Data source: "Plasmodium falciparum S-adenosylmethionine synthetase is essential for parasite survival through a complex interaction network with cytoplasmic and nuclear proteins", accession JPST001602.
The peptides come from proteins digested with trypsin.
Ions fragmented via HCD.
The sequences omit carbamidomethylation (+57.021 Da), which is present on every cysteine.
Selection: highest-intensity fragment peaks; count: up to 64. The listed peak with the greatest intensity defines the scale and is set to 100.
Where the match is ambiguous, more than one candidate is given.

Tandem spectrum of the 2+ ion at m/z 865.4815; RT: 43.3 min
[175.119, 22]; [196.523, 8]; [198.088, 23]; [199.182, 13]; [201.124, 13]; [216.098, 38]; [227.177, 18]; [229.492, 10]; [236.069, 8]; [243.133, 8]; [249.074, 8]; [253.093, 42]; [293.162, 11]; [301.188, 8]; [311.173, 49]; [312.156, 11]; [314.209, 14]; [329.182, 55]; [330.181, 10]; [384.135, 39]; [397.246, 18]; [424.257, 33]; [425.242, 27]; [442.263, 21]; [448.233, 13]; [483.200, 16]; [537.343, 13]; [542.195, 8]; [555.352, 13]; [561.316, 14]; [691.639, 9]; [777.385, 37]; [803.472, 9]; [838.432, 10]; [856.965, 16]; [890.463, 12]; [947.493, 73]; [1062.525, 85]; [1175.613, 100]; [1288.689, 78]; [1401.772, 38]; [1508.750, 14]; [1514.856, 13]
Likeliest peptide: QSIILLDGISEISWR
Match confidence: almost certain
Alternative assignments: none
Mods: none; Precursor mass error: +4.3 ppm; Share of listed intensity explained: 79%; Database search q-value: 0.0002
Interpreted peaks:
[175.119, 22] <y1>; [196.523, 8] <?>; [198.088, 23] <b2-H2O>; [199.182, 13] <internal-II-CO>; [201.124, 13] <internal-SI>; [216.098, 38] <b2>; [227.177, 18] <internal-II>; [229.492, 10] <?>; [236.069, 8] <?>; [243.133, 8] <internal-EI>; [249.074, 8] <?>; [253.093, 42] <?>; [293.162, 11] <?>; [301.188, 8] <a3>; [311.173, 49] <b3-H2O>; [312.156, 11] <b3-NH3>; [314.209, 14] <internal-SII>; [329.182, 55] <b3>; [330.181, 10] <?>; [384.135, 39] <?>; [397.246, 18] <?>; [424.257, 33] <b4-H2O>; [425.242, 27] <b4-NH3>; [442.263, 21] <b4>; [448.233, 13] <y3>; [483.200, 16] <?>; [537.343, 13] <b5-H2O>; [542.195, 8] <?>; [555.352, 13] <b5>; [561.316, 14] <y4>; [691.639, 9] <?>; [777.385, 37] <y6>; [803.472, 9] <?>; [838.432, 10] <?>; [856.965, 16] <precursor-NH3++>; [890.463, 12] <y7>; [947.493, 73] <y8>; [1062.525, 85] <y9>; [1175.613, 100] <y10>; [1288.689, 78] <y11>; [1401.772, 38] <y12>; [1508.750, 14] <?>; [1514.856, 13] <y13>